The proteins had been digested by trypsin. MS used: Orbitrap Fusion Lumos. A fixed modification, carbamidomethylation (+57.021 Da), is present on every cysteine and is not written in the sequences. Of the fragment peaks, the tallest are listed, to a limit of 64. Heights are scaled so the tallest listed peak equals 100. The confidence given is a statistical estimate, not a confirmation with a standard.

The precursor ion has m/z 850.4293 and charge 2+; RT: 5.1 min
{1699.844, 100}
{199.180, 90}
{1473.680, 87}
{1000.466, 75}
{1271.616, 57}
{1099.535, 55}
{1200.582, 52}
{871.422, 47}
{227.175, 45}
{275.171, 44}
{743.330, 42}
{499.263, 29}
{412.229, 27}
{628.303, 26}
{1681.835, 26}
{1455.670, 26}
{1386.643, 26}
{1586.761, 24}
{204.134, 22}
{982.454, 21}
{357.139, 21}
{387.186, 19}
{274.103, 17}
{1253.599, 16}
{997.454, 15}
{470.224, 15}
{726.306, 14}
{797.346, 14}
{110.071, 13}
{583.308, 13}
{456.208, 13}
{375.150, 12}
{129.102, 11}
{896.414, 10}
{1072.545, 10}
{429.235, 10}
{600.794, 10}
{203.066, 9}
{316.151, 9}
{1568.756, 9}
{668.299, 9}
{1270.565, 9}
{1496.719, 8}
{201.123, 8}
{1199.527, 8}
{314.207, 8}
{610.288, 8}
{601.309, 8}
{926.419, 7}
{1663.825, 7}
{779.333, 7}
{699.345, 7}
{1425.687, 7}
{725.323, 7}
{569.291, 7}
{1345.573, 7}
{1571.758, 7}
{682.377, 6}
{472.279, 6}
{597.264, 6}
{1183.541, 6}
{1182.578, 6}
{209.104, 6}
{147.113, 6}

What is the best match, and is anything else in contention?
LLSDATVEKDESHAGK 99%

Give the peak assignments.
110.071 is Imm-H; 129.102 is y1-H2O+; 147.113 is y1+; 199.180 is a2+; 201.123 is int. LS; 203.066 is int. SD; 204.134 is y2+; 209.104 is int. HA; 227.175 is b2+; 274.103 is int. SDA; 275.171 is y3+; 314.207 is b3+; 316.151 is int. LSD; 375.150 is int. SDAT; 387.186 is int. LSDA; 412.229 is y4+; 429.235 is b4+; 499.263 is y5+; 583.308 is b6-H2O+; 600.794 is y11++; 610.288 is y6-H2O+; 628.303 is y6+; 682.377 is b7-H2O+; 725.323 is y7-H2O+; 726.306 is y7-NH3+; 743.330 is y7+; 871.422 is y8+; 982.454 is y9-H2O+; 1000.466 is y9+; 1072.545 is b10+; 1099.535 is y10+; 1182.578 is y11-H2O+; 1200.582 is y11+; 1253.599 is y12-H2O+; 1271.616 is y12+; 1386.643 is y13+; 1425.687 is b13+; 1455.670 is y14-H2O+; 1473.680 is y14+; 1496.719 is b14+; 1568.756 is y15-H2O+; 1586.761 is y15+; 1699.844 is precursor+

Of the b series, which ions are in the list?
b2, b3, b4, b10, b13 and b14.